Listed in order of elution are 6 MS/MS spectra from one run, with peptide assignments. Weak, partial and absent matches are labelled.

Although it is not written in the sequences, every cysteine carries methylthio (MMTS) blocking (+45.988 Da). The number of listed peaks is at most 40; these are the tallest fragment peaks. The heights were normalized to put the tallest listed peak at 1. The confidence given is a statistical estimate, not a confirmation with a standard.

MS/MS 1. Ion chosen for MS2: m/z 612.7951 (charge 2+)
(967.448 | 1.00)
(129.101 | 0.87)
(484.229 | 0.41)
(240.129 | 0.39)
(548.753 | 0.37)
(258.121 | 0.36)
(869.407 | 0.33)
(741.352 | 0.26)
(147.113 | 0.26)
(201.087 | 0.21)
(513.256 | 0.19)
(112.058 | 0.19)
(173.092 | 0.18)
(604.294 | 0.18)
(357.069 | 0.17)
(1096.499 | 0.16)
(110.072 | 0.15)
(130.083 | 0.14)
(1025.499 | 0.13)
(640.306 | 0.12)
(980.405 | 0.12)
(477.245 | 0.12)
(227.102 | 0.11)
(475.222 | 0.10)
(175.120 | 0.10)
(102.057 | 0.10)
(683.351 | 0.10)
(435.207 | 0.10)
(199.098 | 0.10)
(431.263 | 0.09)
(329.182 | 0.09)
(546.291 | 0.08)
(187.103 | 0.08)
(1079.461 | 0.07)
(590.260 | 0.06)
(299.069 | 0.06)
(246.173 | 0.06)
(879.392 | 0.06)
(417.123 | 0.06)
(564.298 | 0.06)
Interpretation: KEPETYGTGSR
Certainty: 0.90
Also possible: none close
Peak annotations:
(967.448 | 1.00) <y9>
(129.101 | 0.87) <?>
(484.229 | 0.41) <y9^2>
(240.129 | 0.39) <?>
(548.753 | 0.37) <y10^2>
(258.121 | 0.36) <?>
(869.407 | 0.33) <?>
(741.352 | 0.26) <y7>
(147.113 | 0.26) <?>
(201.087 | 0.21) <?>
(513.256 | 0.19) <?>
(112.058 | 0.19) <?>
(173.092 | 0.18) <?>
(604.294 | 0.18) <prec-NH3^2>
(357.069 | 0.17) <?>
(1096.499 | 0.16) <y10>
(110.072 | 0.15) <?>
(130.083 | 0.14) <?>
(1025.499 | 0.13) <?>
(640.306 | 0.12) <y6>
(980.405 | 0.12) <?>
(477.245 | 0.12) <y5>
(227.102 | 0.11) <?>
(475.222 | 0.10) <y9-H2O^2>
(175.120 | 0.10) <y1>
(102.057 | 0.10) <imm. E>
(683.351 | 0.10) <?>
(435.207 | 0.10) <?>
(199.098 | 0.10) <?>
(431.263 | 0.09) <?>
(329.182 | 0.09) <?>
(546.291 | 0.08) <?>
(187.103 | 0.08) <?>
(1079.461 | 0.07) <y10-NH3>
(590.260 | 0.06) <?>
(299.069 | 0.06) <?>
(246.173 | 0.06) <?>
(879.392 | 0.06) <?>
(417.123 | 0.06) <?>
(564.298 | 0.06) <?>

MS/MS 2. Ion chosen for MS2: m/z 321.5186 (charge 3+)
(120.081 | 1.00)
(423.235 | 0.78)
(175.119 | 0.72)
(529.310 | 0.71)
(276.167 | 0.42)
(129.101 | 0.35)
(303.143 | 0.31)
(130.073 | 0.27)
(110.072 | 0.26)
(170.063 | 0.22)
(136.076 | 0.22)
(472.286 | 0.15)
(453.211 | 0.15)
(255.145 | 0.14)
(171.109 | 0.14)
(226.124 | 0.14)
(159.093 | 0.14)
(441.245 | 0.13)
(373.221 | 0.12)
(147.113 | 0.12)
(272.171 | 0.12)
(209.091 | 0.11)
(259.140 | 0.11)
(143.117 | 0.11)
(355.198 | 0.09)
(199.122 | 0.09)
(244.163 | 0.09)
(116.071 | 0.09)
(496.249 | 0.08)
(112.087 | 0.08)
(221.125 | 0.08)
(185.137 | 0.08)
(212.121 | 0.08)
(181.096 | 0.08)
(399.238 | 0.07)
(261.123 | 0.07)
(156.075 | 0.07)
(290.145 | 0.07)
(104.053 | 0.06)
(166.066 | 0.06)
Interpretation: NKPTVFTR
Certainty: 0.60
Also possible: none close
Peak annotations:
(120.081 | 1.00) <imm. F>
(423.235 | 0.78) <y3>
(175.119 | 0.72) <y1>
(529.310 | 0.71) <?>
(276.167 | 0.42) <y2>
(129.101 | 0.35) <?>
(303.143 | 0.31) <?>
(130.073 | 0.27) <y2-NH3^2>
(110.072 | 0.26) <?>
(170.063 | 0.22) <?>
(136.076 | 0.22) <?>
(472.286 | 0.15) <?>
(453.211 | 0.15) <?>
(255.145 | 0.14) <?>
(171.109 | 0.14) <?>
(226.124 | 0.14) <?>
(159.093 | 0.14) <?>
(441.245 | 0.13) <b4>
(373.221 | 0.12) <?>
(147.113 | 0.12) <?>
(272.171 | 0.12) <?>
(209.091 | 0.11) <?>
(259.140 | 0.11) <y2-NH3>
(143.117 | 0.11) <?>
(355.198 | 0.09) <?>
(199.122 | 0.09) <?>
(244.163 | 0.09) <?>
(116.071 | 0.09) <?>
(496.249 | 0.08) <?>
(112.087 | 0.08) <imm. R-NH3>
(221.125 | 0.08) <b4^2>
(185.137 | 0.08) <?>
(212.121 | 0.08) <y3^2>
(181.096 | 0.08) <?>
(399.238 | 0.07) <?>
(261.123 | 0.07) <?>
(156.075 | 0.07) <?>
(290.145 | 0.07) <?>
(104.053 | 0.06) <?>
(166.066 | 0.06) <?>

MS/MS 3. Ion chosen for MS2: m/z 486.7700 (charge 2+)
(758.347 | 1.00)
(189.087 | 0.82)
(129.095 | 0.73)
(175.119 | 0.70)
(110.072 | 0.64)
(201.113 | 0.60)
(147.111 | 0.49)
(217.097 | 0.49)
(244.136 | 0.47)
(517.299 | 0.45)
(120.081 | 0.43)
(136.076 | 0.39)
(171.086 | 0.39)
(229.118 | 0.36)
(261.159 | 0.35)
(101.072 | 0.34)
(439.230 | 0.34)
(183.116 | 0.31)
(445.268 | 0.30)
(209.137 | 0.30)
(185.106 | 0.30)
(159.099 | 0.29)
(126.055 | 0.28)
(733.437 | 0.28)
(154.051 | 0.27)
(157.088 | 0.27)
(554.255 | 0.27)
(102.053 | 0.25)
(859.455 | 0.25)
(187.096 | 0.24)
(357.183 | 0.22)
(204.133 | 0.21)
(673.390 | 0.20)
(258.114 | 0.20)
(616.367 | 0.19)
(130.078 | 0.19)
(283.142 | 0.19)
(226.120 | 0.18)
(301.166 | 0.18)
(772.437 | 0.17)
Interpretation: LDQVAGEIK
Certainty: 0.70
Also possible: none close
Peak annotations:
(758.347 | 1.00) <?>
(189.087 | 0.82) <?>
(129.095 | 0.73) <?>
(175.119 | 0.70) <?>
(110.072 | 0.64) <?>
(201.113 | 0.60) <?>
(147.111 | 0.49) <y1>
(217.097 | 0.49) <?>
(244.136 | 0.47) <?>
(517.299 | 0.45) <y5>
(120.081 | 0.43) <?>
(136.076 | 0.39) <?>
(171.086 | 0.39) <?>
(229.118 | 0.36) <b2>
(261.159 | 0.35) <?>
(101.072 | 0.34) <imm. Q>
(439.230 | 0.34) <?>
(183.116 | 0.31) <?>
(445.268 | 0.30) <?>
(209.137 | 0.30) <?>
(185.106 | 0.30) <?>
(159.099 | 0.29) <?>
(126.055 | 0.28) <?>
(733.437 | 0.28) <?>
(154.051 | 0.27) <?>
(157.088 | 0.27) <?>
(554.255 | 0.27) <?>
(102.053 | 0.25) <?>
(859.455 | 0.25) <y8>
(187.096 | 0.24) <?>
(357.183 | 0.22) <b3>
(204.133 | 0.21) <?>
(673.390 | 0.20) <?>
(258.114 | 0.20) <?>
(616.367 | 0.19) <y6>
(130.078 | 0.19) <?>
(283.142 | 0.19) <?>
(226.120 | 0.18) <?>
(301.166 | 0.18) <?>
(772.437 | 0.17) <?>

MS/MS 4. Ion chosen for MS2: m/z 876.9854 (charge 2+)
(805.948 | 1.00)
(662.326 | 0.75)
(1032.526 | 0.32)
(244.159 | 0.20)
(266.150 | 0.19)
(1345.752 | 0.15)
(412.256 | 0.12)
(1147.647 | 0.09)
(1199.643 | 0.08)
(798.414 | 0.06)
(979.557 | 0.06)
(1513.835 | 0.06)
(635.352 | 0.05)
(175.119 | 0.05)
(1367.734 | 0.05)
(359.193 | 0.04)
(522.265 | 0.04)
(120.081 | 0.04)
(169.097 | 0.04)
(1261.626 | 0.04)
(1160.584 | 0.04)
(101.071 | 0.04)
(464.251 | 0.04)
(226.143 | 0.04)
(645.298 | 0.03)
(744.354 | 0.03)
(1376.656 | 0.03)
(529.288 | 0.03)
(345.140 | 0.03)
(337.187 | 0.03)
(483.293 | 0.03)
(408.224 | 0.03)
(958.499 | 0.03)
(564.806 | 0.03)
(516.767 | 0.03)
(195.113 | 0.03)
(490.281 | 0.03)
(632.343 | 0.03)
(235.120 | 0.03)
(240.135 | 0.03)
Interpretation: AAPPAPTPAPASAVAAPAPK
Certainty: 0.90
Also possible: none close
Peak annotations:
(805.948 | 1.00) <y18^2>
(662.326 | 0.75) <?>
(1032.526 | 0.32) <?>
(244.159 | 0.20) <?>
(266.150 | 0.19) <int(APP)>
(1345.752 | 0.15) <y15>
(412.256 | 0.12) <y4>
(1147.647 | 0.09) <y13>
(1199.643 | 0.08) <b14>
(798.414 | 0.06) <?>
(979.557 | 0.06) <y11>
(1513.835 | 0.06) <y17>
(635.352 | 0.05) <?>
(175.119 | 0.05) <?>
(1367.734 | 0.05) <?>
(359.193 | 0.04) <?>
(522.265 | 0.04) <?>
(120.081 | 0.04) <?>
(169.097 | 0.04) <int(AP)>
(1261.626 | 0.04) <?>
(1160.584 | 0.04) <?>
(101.071 | 0.04) <?>
(464.251 | 0.04) <int(PPAPT)>
(226.143 | 0.04) <?>
(645.298 | 0.03) <?>
(744.354 | 0.03) <?>
(1376.656 | 0.03) <?>
(529.288 | 0.03) <?>
(345.140 | 0.03) <?>
(337.187 | 0.03) <b4>
(483.293 | 0.03) <y5>
(408.224 | 0.03) <b5>
(958.499 | 0.03) <?>
(564.806 | 0.03) <?>
(516.767 | 0.03) <?>
(195.113 | 0.03) <int(PP)>
(490.281 | 0.03) <y11^2>
(632.343 | 0.03) <?>
(235.120 | 0.03) <?>
(240.135 | 0.03) <b3>

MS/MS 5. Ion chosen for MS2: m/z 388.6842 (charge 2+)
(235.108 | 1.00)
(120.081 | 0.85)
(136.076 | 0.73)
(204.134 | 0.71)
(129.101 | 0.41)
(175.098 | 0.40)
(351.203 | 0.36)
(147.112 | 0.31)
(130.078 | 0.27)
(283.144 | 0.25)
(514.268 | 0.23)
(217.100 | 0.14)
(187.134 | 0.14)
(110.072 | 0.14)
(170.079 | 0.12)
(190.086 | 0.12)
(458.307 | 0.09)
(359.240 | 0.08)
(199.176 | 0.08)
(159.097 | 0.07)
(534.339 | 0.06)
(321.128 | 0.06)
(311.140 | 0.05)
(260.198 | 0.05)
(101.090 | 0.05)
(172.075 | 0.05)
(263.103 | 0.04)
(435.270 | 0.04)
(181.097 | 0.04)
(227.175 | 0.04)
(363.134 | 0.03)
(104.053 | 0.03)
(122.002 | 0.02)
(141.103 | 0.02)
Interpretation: unassigned

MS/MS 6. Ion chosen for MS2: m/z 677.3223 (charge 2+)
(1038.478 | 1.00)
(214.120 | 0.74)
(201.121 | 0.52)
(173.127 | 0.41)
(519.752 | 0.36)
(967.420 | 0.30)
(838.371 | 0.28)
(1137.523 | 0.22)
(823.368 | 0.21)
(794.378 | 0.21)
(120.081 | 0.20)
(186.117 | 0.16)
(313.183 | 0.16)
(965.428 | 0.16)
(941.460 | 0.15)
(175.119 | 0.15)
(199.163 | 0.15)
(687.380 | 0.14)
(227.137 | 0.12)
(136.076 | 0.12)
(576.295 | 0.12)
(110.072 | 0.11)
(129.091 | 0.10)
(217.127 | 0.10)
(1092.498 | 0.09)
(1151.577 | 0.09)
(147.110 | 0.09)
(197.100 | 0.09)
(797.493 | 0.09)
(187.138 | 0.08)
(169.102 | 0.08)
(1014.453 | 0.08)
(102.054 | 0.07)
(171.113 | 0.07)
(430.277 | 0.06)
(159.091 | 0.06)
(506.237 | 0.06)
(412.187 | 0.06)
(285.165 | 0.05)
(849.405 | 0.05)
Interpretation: no reliable match

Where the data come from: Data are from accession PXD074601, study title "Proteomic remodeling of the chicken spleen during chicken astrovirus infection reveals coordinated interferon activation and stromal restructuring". The biological source of the sample is Gallus gallus. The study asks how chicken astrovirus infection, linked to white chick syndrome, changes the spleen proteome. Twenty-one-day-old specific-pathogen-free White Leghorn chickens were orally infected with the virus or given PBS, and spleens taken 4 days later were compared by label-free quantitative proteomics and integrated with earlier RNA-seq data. Experimental condition: strain: specific-pathogen-free White Leghorn; material: spleen; time: 4 days post-infection. Proteins were digested with trypsin. The mass spectrometer was Q Exactive.